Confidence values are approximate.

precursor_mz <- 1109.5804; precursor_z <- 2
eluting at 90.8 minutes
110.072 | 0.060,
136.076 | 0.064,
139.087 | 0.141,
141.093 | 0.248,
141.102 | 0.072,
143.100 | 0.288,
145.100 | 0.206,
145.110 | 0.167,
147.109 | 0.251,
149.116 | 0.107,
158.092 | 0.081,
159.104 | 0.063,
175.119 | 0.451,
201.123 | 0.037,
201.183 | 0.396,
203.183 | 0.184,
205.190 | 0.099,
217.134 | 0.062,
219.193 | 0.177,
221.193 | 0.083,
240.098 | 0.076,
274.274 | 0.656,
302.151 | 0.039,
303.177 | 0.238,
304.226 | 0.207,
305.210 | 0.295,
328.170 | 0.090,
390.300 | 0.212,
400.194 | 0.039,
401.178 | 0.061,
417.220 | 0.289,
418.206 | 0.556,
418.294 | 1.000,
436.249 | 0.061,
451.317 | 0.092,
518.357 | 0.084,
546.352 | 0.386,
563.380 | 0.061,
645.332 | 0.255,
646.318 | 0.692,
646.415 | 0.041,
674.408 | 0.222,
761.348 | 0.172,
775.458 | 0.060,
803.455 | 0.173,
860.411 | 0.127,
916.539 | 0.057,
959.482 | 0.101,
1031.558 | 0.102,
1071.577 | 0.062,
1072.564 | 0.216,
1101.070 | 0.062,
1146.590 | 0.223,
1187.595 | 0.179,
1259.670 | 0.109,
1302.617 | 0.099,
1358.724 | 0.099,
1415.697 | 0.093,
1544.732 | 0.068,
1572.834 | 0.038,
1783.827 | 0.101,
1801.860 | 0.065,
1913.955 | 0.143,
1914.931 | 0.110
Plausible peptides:
  [iTRAQ8plex]-LQQELDDLVVDLDN[Deamidated]QR, probability 75%
  [iTRAQ8plex]-LQQELDDLVVDLDNQ[Deamidated]R, probability 25%
Protein match: Myosin-11 (MYH11, P35749)
Protein positions: 1425-1440
Taxon: Homo sapiens
Precursor neutral mass: 2217.146 Da
Annotated peaks under the best match:
110.072 | 0.060 none,
136.076 | 0.064 none,
139.087 | 0.141 none,
141.093 | 0.248 none,
141.102 | 0.072 none,
143.100 | 0.288 none,
145.100 | 0.206 none,
145.110 | 0.167 none,
147.109 | 0.251 none,
149.116 | 0.107 none,
158.092 | 0.081 y1-NH3,
159.104 | 0.063 none,
175.119 | 0.451 y1,
201.123 | 0.037 none,
201.183 | 0.396 none,
203.183 | 0.184 none,
205.190 | 0.099 none,
217.134 | 0.062 none,
219.193 | 0.177 none,
221.193 | 0.083 none,
240.098 | 0.076 none,
274.274 | 0.656 none,
302.151 | 0.039 none,
303.177 | 0.238 y2,
304.226 | 0.207 none,
305.210 | 0.295 cleaved tag,
328.170 | 0.090 none,
390.300 | 0.212 a1,
400.194 | 0.039 y3-H2O,
401.178 | 0.061 y3-NH3,
417.220 | 0.289 none,
418.206 | 0.556 y3,
418.294 | 1.000 b1,
436.249 | 0.061 none,
451.317 | 0.092 none,
518.357 | 0.084 a2,
546.352 | 0.386 b2,
563.380 | 0.061 none,
645.332 | 0.255 none,
646.318 | 0.692 y5,
646.415 | 0.041 a3,
674.408 | 0.222 b3,
761.348 | 0.172 y6,
775.458 | 0.060 a4,
803.455 | 0.173 b4,
860.411 | 0.127 y7,
916.539 | 0.057 b5,
959.482 | 0.101 y8,
1031.558 | 0.102 b6,
1071.577 | 0.062 none,
1072.564 | 0.216 y9,
1101.070 | 0.062 precursor-NH3^2,
1146.590 | 0.223 b7,
1187.595 | 0.179 y10,
1259.670 | 0.109 b8,
1302.617 | 0.099 y11,
1358.724 | 0.099 b9,
1415.697 | 0.093 y12,
1544.732 | 0.068 y13,
1572.834 | 0.038 b11,
1783.827 | 0.101 y15-NH3,
1801.860 | 0.065 none,
1913.955 | 0.143 none,
1914.931 | 0.110 none

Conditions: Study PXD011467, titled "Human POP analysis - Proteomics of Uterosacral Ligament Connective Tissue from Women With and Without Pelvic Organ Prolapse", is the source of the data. Species of origin: Homo sapiens. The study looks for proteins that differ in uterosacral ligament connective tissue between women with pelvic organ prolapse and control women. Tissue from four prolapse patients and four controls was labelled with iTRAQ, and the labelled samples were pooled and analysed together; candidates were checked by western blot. Sample details: material: uterosacral ligament connective tissue. Enzyme used for proteolysis: trypsin. Measurements were performed with Q Exactive as the instrument.